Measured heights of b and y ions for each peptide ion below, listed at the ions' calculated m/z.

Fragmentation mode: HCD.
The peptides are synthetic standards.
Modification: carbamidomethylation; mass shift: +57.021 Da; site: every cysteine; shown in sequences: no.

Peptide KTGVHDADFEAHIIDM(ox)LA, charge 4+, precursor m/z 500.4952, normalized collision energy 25
203.139	96	y2
262.153	10	b5(2+)
319.666	17	b6(2+)
350.174	5	y3
355.185	16	b7(2+)
412.698	27	b8(2+)
436.870	23	b12(3+)
474.565	29	b13(3+)
486.233	24	b9(2+)
512.260	37	b14(3+)
550.602	965	b15(3+)
550.754	33	b10(2+)
578.285	34	y5
586.273	12	b11(2+)
599.614	999	b16(3+)
654.802	45	b12(2+)
711.344	50	b13(2+)
767.886	44	b14(2+)
825.400	298	b15(2+)
898.917	244	b16(2+)

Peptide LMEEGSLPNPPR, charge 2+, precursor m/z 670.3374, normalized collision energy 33
175.119	53	y1
245.132	298	b2
272.172	41	y2
347.206	7	y6(2+)
369.224	345	y3
374.174	101	b3
483.267	52	y4
503.217	25	b4
560.238	8	b5
580.320	999	y5
613.795	7	y11(2+)
647.271	24	b6
693.404	173	y6
760.355	6	b7
780.436	147	y7
837.458	561	y8
966.500	402	y9
1095.543	517	y10
1226.583	49	y11

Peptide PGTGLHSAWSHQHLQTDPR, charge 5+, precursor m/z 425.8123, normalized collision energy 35
136.589	3	y2(2+)
155.081	45	b2
175.119	165	y1
256.129	14	b3
272.172	999	y2
282.150	34	b6(2+)
313.151	38	b4
325.666	26	b7(2+)
361.185	13	b8(2+)
377.849	4	b11(3+)
377.860	4	y9(3+)
387.199	7	y3
420.535	16	b12(3+)
426.235	71	b5
454.225	12	b9(2+)
466.222	51	b13(3+)
488.246	21	y4
497.741	8	b10(2+)
503.916	6	b14(3+)
563.294	13	b6
566.270	28	b11(2+)
566.286	28	y9(2+)
567.273	8	y14(3+)
609.802	6	y10(2+)
616.305	36	y5
630.299	42	b12(2+)
698.829	13	b13(2+)
721.363	10	b8
729.389	10	y6
866.448	6	y7
994.474	16	b10
1131.533	7	b11
1259.592	6	b12

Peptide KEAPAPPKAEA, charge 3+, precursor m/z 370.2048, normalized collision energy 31
258.145	80	b2
306.671	188	y6(2+)
329.182	999	b3
418.230	184	y4
426.235	409	b4
497.272	535	b5
515.282	806	y5
612.335	660	y6

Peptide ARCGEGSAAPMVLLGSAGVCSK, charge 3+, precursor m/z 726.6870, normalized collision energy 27
147.113	35	y1
234.145	44	y2
394.175	161	y3
395.169	36	b8(2+)
430.688	62	b9(2+)
439.724	21	y9(2+)
479.214	183	b10(2+)
493.244	50	y4
544.734	206	b11(2+)
550.265	259	y5
574.240	18	b5
594.268	516	b12(2+)
621.302	132	y6
650.810	282	b13(2+)
659.846	62	y13(2+)
695.365	16	y14(2+)
707.352	72	b14(2+)
708.334	233	y7
735.863	30	b15(2+)
765.356	999	y8
774.400	35	y16(2+)
779.379	22	b16(2+)
789.331	72	b8
843.409	15	b18(2+)
860.368	411	b9
878.440	343	y9
991.524	169	y10
1088.461	168	b11
1090.593	44	y11
1187.530	188	b12
1221.633	11	y12
1300.614	100	b13
1318.686	48	y13

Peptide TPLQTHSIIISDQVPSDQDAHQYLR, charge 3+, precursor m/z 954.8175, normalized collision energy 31
175.119	78	y1
199.108	34	b2
288.203	38	y2
312.192	26	b3
358.696	23	y5(2+)
383.198	21	b7(2+)
394.214	17	y6(2+)
439.740	78	b8(2+)
440.250	72	b4
451.266	87	y3
496.282	171	b9(2+)
515.757	25	y8(2+)
541.298	24	b5
552.824	74	b10(2+)
573.270	39	y9(2+)
579.325	103	y4
596.340	62	b11(2+)
616.786	44	y10(2+)
653.854	170	b12(2+)
665.313	799	y11(2+)
678.357	43	b6
714.847	53	y12(2+)
716.384	75	y5
717.883	107	b13(2+)
765.389	60	b7
767.417	34	b14(2+)
787.421	143	y6
878.473	129	b8
902.448	60	y7
936.448	21	y16(2+)
991.557	247	b9
1030.506	88	y8
1104.641	147	b10
1145.533	38	y9
1161.577	21	y20(2+)
1191.673	17	b11
1212.101	17	y21(2+)
1232.565	75	y10
1306.700	84	b12
1329.618	999	y11
1332.672	35	y23(2+)
1428.687	50	y12
1434.759	92	b13
1533.827	85	b14

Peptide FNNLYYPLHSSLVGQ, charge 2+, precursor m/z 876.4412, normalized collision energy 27
147.076	349	y1
204.098	656	y2
262.119	588	b2
303.166	207	y3
376.162	715	b3
416.250	39	y4
489.246	407	b4
625.304	22	b10(2+)
652.309	240	b5
668.820	27	b11(2+)
725.362	65	b12(2+)
727.373	165	y7
774.896	32	b13(2+)
815.372	116	b6
840.457	43	y8
937.510	999	y9
1100.573	884	y10
1162.568	46	b9
1249.600	31	b10
1263.637	820	y11
1336.632	62	b11
1376.721	152	y12
1449.716	282	b12
1490.764	124	y13
1548.785	410	b13
1605.806	129	b14